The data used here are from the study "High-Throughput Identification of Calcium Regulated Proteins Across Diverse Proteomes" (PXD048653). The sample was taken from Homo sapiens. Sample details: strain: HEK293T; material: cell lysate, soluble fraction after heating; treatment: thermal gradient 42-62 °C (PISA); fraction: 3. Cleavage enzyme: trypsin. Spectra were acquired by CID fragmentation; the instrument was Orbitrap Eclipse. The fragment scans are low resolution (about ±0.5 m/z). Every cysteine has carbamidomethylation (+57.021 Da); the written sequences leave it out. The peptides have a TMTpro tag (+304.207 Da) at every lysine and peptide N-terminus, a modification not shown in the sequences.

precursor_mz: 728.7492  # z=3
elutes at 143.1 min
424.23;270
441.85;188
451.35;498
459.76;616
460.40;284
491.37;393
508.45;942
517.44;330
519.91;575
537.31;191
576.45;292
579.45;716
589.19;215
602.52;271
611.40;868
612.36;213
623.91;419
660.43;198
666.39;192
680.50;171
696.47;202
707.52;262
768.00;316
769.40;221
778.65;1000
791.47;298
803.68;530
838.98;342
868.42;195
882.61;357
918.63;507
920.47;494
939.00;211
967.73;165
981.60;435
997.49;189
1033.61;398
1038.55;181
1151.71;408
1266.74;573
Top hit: MSVFIVGIDPNGAAGK - 0.99
Modified residues: only the fixed ones
Theoretical neutral mass: 2183.2270 Da
Precursor error: -0.5 ppm
Matched intensity: 54%
Observed mass: 2183.226 Da
Residues the ladder does not order: M1-F4, P10-N11
Labelled peaks:
- y2, 508.45
- y3, 579.45
- b9, 1266.74
- b13++, 803.68
- y7, 918.63
- y1, 451.35
- b6, 981.60
- b8, 1151.71
- y8, 1033.61
- y2-NH3 or b6++, 491.37
- b5, 882.61
- b14++, 838.98
- y8++, 517.44
- b12++, 768.00
- b8++, 576.45
- y10++, 602.52
- y5, 707.52
- b4, 769.40
- b5++, 441.85
- b7, 1038.55